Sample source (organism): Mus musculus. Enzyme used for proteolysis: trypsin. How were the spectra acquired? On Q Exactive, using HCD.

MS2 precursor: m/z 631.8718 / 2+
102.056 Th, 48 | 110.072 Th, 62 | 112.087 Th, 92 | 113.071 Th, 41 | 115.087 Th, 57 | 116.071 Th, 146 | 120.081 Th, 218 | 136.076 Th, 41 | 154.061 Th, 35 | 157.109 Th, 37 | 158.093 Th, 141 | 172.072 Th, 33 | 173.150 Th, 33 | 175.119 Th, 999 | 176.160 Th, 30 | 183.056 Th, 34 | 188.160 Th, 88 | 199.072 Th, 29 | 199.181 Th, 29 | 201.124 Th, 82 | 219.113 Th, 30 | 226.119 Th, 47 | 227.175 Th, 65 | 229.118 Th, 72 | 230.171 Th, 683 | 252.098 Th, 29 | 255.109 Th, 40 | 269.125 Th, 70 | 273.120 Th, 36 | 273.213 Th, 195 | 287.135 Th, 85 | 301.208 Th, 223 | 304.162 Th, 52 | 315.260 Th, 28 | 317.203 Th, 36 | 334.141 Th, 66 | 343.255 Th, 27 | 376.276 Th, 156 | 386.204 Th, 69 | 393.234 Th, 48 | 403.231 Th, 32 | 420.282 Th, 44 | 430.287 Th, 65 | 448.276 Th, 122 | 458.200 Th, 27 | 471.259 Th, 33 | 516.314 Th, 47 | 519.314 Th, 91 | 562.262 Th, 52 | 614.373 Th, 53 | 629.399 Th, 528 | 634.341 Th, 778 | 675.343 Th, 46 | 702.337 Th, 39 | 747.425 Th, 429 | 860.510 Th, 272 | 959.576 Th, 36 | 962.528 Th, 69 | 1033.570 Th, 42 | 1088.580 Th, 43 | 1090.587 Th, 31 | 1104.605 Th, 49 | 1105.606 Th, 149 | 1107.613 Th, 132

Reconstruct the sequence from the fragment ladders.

At charge 2+, a precursor m/z of 631.8718 gives a neutral mass of 1261.729 Da.

y-ion ladder, read starting at the C-terminus, from H2O plus a proton (19.018):
y1 175.119: +156.101 = R
y2 304.162: +129.043 = E
y3 403.231: +99.069 = V
y4 516.314: +113.083 = L/I
y5 629.399: +113.085 = L/I
y ion 962.528: +333.129 = possibly F + W, or M(+15.99) + W
Interval from the last y ion to the full peptide (MH+): 300.21 = A with the terminal +229.16

The b ladder begins at 1.007 (a proton) and is read from the N-terminus:
b1 301.208: +300.201 = A with the terminal +229.16
b2 448.276: +147.068 = F
b3 519.314: +71.038 = A
b4 634.341: +115.027 = D
b5 747.425: +113.084 = L/I
b6 860.510: +113.085 = L/I
b7 959.576: +99.066 = V
From the last b ion up to MH+ less water: 285.15 = possibly E + R, or V + W

matched_peptide = [TMT6plex]-AFADLLVER; calculated_mass = 1261.723 Da. The ladders do not distinguish L from I.

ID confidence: confident
Peak assignments: 102.056 [imm(E)]; 112.087 [imm(R-NH3)]; 120.081 [imm(F)]; 157.109 [y1-H2O]; 158.093 [y1-NH3]; 175.119 [y1]; 199.181 [internal LL-CO]; 201.124 [internal DL-CO]; 219.113 [internal FA]; 227.175 [internal LL]; 229.118 [internal DL]; 230.171 [intact tag]; 273.213 [a1]; 287.135 [y2-NH3]; 301.208 [b1]; 304.162 [y2]; 334.141 [internal FAD]; 386.204 [y3-NH3]; 403.231 [y3]; 420.282 [a2]; 448.276 [b2]; 516.314 [y4]; 519.314 [b3]; 629.399 [y5]; 634.341 [b4]; 747.425 [b5]; 860.510 [b6]; 959.576 [b7]; 962.528 [y8]